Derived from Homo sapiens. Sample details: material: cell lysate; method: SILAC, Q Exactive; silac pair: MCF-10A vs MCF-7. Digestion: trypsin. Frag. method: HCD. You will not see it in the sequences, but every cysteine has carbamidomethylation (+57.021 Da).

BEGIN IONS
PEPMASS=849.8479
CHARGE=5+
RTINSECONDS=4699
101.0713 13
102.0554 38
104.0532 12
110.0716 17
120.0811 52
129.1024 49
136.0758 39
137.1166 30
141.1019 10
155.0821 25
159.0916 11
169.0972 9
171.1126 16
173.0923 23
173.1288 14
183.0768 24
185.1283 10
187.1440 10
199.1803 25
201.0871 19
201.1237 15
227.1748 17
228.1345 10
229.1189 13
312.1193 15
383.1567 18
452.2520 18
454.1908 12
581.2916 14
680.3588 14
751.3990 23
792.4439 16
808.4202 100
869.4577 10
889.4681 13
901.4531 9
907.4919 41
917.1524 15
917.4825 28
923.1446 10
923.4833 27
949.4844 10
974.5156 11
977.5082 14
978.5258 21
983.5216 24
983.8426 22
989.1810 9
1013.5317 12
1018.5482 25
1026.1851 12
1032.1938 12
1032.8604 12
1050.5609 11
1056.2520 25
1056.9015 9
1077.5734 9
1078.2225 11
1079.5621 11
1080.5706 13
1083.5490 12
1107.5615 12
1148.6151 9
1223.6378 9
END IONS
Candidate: EAEAAIYHLQLFEELRRLAPITSDPTEATAVGAVEASFK as its M+1 isotope
Match confidence: good, 90%
Molecular formula: C190H299N49O61 | Monoisotopic mass: 4243.1801 Da | Intensity explained: 61% | Cleavages seen: 12 of 38 | Precursor neutral mass: 4244.203 Da (M+1 peak) | Order not shown by the fragments: E1-A2, E3-D24, P25-T26, A36-K39
Ion assignments:
452.25 y4
581.29 y5
680.36 y6
751.40 y7
808.42 y8
907.49 y9
978.53 y10
1079.56 y11
201.09 b2
923.14 b24 3+
989.18 b26 3+
1032.19 b27 3+
129.10 y1-H2O
889.47 y9-H2O
183.08 b2-H2O
312.12 b3-H2O
383.16 b4-H2O
454.19 b5-H2O
102.06 a1
173.09 a2
141.10 int(AP-CO)
169.10 int(AP)
171.11 int(AV)
185.13 int(AI)
201.12 int(VE-CO)
228.13 int(AVG)
229.12 int(VE)
101.07 imm Q
110.07 imm H
120.08 imm F
136.08 imm Y
923.48 b24 3+ iso1
1080.57 y11 iso1